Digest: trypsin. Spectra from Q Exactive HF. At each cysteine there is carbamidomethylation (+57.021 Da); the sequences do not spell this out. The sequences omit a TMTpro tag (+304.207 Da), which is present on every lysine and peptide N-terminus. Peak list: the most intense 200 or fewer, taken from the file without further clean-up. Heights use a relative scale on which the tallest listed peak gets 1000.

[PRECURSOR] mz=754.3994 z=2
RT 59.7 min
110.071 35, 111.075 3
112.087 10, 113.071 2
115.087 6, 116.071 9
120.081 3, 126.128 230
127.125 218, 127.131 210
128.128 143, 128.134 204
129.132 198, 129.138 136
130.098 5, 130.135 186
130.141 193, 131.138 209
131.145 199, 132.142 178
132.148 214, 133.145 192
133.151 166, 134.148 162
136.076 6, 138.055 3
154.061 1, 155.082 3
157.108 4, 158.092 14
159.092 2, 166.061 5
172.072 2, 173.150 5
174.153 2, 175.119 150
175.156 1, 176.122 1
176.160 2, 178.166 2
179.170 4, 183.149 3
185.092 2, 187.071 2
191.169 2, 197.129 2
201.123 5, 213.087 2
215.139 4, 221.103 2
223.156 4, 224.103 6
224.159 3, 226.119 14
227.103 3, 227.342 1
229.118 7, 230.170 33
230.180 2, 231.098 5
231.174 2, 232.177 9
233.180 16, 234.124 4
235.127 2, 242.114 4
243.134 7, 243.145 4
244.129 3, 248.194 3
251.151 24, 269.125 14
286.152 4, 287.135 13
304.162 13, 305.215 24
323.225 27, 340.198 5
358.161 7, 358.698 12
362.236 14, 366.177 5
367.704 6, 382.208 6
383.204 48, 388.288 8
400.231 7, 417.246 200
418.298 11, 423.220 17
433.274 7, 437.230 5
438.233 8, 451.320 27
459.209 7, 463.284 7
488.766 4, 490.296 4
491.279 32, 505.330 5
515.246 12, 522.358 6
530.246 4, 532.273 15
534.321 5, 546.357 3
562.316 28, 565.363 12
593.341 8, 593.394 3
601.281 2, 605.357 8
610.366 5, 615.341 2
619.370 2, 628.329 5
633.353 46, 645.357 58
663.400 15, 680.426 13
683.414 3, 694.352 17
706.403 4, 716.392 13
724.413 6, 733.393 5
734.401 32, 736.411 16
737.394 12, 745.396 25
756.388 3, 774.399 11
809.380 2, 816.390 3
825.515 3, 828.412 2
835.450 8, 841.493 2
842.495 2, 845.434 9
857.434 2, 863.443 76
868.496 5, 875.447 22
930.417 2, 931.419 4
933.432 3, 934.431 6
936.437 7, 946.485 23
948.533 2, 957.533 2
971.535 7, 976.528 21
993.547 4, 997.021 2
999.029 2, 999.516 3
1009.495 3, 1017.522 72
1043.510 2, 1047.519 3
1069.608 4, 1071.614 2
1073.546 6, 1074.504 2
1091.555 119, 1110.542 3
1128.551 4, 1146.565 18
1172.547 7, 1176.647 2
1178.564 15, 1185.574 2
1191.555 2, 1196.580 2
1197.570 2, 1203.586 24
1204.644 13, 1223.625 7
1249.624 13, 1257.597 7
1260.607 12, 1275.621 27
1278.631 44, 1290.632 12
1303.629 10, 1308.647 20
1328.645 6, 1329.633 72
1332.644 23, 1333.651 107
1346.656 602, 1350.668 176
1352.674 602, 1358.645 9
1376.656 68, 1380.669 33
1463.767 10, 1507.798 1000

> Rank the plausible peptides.
GEAATELDLER - near certain

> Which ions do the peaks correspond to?
175.12 is y1, 304.16 is y2, 417.25 is y3, 532.27 is y4, 645.36 is y5, 774.40 is y6, 875.45 is y7, 946.49 is y8, 1017.52 is y9, 1146.57 is y10, 362.24 is b1, 491.28 is b2, 562.32 is b3, 633.35 is b4, 734.40 is b5, 863.44 is b6, 976.53 is b7, 1091.56 is b8, 1204.64 is b9, 157.11 is y1-18, 158.09 is y1-17, 286.15 is y2-18, 287.14 is y2-17, 515.25 is y4-17, 628.33 is y5-17, 756.39 is y6-18, 857.43 is y7-18, 999.52 is y9-18, 1128.55 is y10-18, 615.34 is b4-18, 716.39 is b5-18, 845.43 is b6-18, 1073.55 is b8-18, 463.28 is a2, 534.32 is a3, 605.36 is a4, 706.40 is a5, 835.45 is a6, 948.53 is a7, 1176.65 is a9, 745.40 is prec-18(2+), 1507.80 is prec, 226.12 is internal-AAT-18, 244.13 is internal-AAT, 358.16 is internal-ELD, 459.21 is internal-TELD, 112.09 is immonium R-17, 305.22 is intact tag, 126.13 is reporter ion, 127.13 is reporter ion, 127.13 is reporter ion, 128.13 is reporter ion, 128.13 is reporter ion, 129.13 is reporter ion, 129.14 is reporter ion, 130.14 is reporter ion, 130.14 is reporter ion, 131.14 is reporter ion, 131.15 is reporter ion, 132.14 is reporter ion, 132.15 is reporter ion, 133.15 is reporter ion, 133.15 is reporter ion, 134.15 is reporter ion, 176.12 is y1 13C

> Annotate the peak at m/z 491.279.
That peak, m/z 491.279, is b2: the first 2 residues (GE), charge 1+.